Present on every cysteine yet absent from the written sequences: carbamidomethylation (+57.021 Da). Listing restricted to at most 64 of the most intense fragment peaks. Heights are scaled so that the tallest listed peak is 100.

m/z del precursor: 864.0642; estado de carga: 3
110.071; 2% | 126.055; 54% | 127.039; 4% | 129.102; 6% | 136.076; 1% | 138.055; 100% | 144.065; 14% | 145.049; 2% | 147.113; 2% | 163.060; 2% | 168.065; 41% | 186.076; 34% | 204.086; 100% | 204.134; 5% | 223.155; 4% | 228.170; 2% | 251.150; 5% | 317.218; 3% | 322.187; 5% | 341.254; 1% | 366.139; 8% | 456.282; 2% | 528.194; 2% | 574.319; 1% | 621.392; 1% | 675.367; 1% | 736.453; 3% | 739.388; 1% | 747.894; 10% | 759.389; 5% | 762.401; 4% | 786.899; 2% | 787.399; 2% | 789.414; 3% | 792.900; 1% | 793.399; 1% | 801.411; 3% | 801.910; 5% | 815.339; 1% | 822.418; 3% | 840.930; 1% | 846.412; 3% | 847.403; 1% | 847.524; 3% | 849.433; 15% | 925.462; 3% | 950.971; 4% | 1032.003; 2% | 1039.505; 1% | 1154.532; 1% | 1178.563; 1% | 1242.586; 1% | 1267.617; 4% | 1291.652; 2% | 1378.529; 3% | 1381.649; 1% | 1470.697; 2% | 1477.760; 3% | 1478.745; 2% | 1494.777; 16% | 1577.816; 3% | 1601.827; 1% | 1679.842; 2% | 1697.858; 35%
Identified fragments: y1 +K 147.113; y2 +G 204.134; y3 +L 317.218; y5 +QE 574.319; y6 +T 675.367; y7 +S 762.401; y8 +Y 925.462; y9 +N 1039.505; y10 +D 1154.532; y11 +L 1267.617; b2 +VK 228.170; b3 +L 341.254; b4 +D 456.282; b10 1178.563; b11 +L 1291.652; y1-H2O 129.102; oxonium HexNAc fragment 138.055; oxonium HexNAc fragment 144.065; oxonium HexNAc-2H2O 168.065; oxonium HexNAc-H2O 186.076; oxonium HexNAc 204.086; oxonium HexHexNAc 366.139; oxonium Hex2HexNAc 528.194; Y0++ 747.894; Y1++ 849.433; Y2++ 950.971; Y3++ 1032.003; Y0 1494.777; Y1 1697.858; imm(Y) 136.076
Candidates, best first: {"VKLDN[Glycan:HexNAc3Hex3]YSTQELGK": 0.90}
Explained intensity: 76%; Bond coverage: 10 of 12; From protein: 5'-nucleotidase (NT5E, Q05927); Protein positions: 329-341; Neutral mass: 2589.171 Da; Order taken from the database: V1-K2, Q9-E10

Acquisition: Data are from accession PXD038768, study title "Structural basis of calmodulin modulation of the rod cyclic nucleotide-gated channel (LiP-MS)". The sample was prepared from Bos taurus. Experimental condition: material: rod outer segment membranes. Digestion protease: trypsin. The instrument was Orbitrap Exploris 480, and the fragmentation method was HCD.